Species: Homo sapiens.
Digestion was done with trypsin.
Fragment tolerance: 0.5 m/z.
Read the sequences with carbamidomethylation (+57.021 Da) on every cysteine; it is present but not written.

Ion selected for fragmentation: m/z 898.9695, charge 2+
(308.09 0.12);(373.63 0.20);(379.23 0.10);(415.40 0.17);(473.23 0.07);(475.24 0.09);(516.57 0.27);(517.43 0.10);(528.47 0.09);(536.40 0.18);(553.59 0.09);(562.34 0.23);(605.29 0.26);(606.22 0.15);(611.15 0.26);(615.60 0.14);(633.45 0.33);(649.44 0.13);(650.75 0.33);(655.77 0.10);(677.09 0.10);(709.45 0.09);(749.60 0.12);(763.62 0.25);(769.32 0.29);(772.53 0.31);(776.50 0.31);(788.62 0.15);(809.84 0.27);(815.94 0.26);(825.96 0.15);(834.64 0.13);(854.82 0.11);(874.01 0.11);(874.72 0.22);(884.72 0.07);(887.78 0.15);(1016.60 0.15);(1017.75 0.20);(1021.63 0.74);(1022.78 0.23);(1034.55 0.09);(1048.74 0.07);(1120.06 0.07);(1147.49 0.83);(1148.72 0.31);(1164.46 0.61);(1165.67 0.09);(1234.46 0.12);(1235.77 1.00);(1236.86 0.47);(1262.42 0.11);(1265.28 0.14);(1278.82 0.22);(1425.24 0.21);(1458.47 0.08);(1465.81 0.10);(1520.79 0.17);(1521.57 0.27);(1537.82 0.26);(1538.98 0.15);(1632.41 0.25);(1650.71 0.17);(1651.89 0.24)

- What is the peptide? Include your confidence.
  VSDFLAE[+14.0157]EEINYILK
Assignment confidence: good, 90%

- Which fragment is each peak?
  y4 536.40
y6 763.62
y8 1021.63
y10 1235.77
b5 562.34
b6 633.45
b7 776.50
b9 1034.55
b10 1147.49
b13 1537.82
b9-H2O 1016.60
b13-NH3 1520.79
y8 isotope 1022.78
y10 isotope 1236.86
b13 isotope 1538.98

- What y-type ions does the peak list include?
  y4, y6, y8 and y10.